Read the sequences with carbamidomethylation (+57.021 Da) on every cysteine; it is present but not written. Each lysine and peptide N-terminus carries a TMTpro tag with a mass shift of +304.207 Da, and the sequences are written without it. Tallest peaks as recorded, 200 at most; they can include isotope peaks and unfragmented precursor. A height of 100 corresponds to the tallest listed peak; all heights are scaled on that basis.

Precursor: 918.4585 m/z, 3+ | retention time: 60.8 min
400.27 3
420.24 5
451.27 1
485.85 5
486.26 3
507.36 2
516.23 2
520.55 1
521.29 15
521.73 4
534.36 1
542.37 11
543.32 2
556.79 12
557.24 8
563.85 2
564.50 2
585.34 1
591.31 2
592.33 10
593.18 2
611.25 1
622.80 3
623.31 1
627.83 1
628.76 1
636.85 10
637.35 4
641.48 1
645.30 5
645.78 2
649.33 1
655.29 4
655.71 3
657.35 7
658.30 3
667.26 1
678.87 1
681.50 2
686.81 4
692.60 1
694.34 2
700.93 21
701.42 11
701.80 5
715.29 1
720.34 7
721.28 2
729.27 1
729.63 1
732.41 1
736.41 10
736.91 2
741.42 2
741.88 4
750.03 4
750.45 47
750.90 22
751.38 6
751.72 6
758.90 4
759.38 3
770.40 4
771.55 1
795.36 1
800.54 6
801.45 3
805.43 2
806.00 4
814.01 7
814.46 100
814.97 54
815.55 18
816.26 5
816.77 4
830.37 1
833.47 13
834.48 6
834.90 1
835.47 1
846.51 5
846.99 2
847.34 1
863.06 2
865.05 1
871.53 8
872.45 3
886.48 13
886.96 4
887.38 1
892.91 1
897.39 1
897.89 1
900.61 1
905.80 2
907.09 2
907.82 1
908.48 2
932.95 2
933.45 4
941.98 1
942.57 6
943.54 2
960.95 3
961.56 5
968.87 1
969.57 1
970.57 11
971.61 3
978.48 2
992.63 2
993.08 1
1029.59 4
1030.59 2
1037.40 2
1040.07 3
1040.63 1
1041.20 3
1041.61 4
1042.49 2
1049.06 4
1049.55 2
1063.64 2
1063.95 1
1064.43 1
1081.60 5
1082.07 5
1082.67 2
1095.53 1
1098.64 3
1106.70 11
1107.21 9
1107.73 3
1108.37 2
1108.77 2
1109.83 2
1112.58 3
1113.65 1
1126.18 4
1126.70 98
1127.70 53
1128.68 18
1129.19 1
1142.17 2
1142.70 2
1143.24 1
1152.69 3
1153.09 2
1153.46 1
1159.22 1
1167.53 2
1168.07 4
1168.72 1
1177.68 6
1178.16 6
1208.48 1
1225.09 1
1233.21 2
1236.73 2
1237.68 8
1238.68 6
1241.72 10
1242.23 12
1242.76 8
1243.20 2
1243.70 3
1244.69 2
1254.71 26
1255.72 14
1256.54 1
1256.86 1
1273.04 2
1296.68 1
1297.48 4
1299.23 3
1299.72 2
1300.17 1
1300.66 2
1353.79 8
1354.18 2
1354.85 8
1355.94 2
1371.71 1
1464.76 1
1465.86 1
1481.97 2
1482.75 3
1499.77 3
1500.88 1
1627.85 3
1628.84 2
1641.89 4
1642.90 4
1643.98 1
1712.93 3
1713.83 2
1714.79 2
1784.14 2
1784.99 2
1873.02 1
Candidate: DGDGALHAACQVQPSATLDAAQPR [0.99]
Modifications: only the fixed ones | Calculated mass: 2752.3523 Da | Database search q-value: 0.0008 | From protein: Superoxide dismutase [Cu-Zn] (SOD3, F7H9D9) | Position in protein: 54-77 | Neutral mass: 2752.354 Da
Fragment assignments: 814.46 is b13++; 1126.70 is y11; 1127.70 is y11 isotope; 750.45 is b12++; 1254.71 is y12; 700.93 is b11++; 521.29 is b8++; 1255.72 is y12 isotope; 833.47 is b6; 556.79 is b9++; 542.37 is y5; 970.57 is b7; 1106.70 is b19++; 1241.72 is b22++; 592.33 is b3; 636.85 is b10++; 1353.79 is y13; 1237.68 is y12-NH3; 871.53 is y8; 657.35 is y6; 720.34 is b5; 834.48 is b6 isotope; 1177.68 is b21++; 1238.68 is y12-NH3 isotope; 420.24 is b1; 1081.60 is y21++; 485.85 is b7++; 770.40 is y7; 1029.59 is y10; 1049.06 is b18++; 1041.61 is b8; 1641.89 is y15; 1642.90 is y15 isotope; 1112.58 is b9; 1627.85 is b13; 658.30 is y6 isotope; 1712.93 is y16; 872.45 is y8 isotope; 1499.77 is b12; 971.61 is b7 isotope; 400.27 is y3; 1142.17 is b20++; 1713.83 is y16 isotope; 593.18 is b3 isotope; 992.63 is b17++; 1030.59 is y10 isotope; 1628.84 is b13 isotope; 1042.49 is b8 isotope; 721.28 is b5 isotope; 543.32 is y5 isotope; 1113.65 is b9 isotope; 1500.88 is b12 isotope; 771.55 is y7 isotope

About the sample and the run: Species sampled: Macaca mulatta. The sample: run type: fraction series; material: seminal fluid; mixed conditions: pre-THC, moderate THC, heavy THC and post-discontinuation samples plus pooled reference. Peptides were produced with trypsin as the protease. Measurements were performed with Orbitrap Fusion as the instrument. Fragments were measured at unit resolution, so match them within 0.5 m/z.